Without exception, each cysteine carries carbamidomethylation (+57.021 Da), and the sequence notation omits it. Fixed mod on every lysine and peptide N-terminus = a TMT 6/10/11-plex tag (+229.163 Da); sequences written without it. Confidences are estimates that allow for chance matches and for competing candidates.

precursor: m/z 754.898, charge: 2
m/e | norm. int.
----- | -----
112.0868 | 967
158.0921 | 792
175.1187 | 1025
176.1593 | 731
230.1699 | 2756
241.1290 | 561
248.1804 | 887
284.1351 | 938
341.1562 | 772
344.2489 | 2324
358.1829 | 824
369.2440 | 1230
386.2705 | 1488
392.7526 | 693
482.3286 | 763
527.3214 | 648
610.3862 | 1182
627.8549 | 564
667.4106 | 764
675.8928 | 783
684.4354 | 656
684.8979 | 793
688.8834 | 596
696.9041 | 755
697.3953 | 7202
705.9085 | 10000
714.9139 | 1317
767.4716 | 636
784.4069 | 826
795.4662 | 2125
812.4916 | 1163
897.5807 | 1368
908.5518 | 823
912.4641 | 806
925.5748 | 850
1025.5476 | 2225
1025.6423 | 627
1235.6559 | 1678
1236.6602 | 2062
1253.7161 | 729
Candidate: RLQGQLQGGS[Phospho]R
Confidence: near certain
Chemical formula: C56[13C]4H107N21[15N]O21P | Calculated monoisotopic mass: 1507.7823 Da | Matched intensity: 55% | Bond coverage: 6 of 10 | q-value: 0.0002 | Source protein: Conserved oligomeric Golgi complex subunit 5 (COG5, Q9UP83) | Protein positions: 188-198 | Organism: Homo sapiens | Stretches of unproven order: L2-G4, G8-S10
Fragment matches:
  112.0868 imm R-NH3
  158.0921 y1-NH3+
  175.1187 y1+
  230.1699 tag ion
  358.1829 y4-H3PO4+
  386.2705 b1+
  482.3286 b2-NH3+
  527.3214 b7++
  610.3862 b3-NH3+
  667.4106 b4-NH3+
  684.4354 b4+
  705.9085 prec-H3PO4++
  784.4069 y8-H3PO4+
  795.4662 b5-NH3+
  812.4916 b5+
  897.5807 a6+
  908.5518 b6-NH3+
  912.4641 y9-H3PO4+
  925.5748 b6+
  1025.5476 y10-H3PO4+

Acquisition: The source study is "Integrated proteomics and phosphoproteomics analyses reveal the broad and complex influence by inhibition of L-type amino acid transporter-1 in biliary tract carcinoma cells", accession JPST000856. Organism(s): Homo sapiens. Recorded for this sample: strain: KKU-100; material: biliary tract cancer cells; extract: IMAC phosphopeptide enrichment. The digest was prepared with trypsin. Instrument = Q Exactive.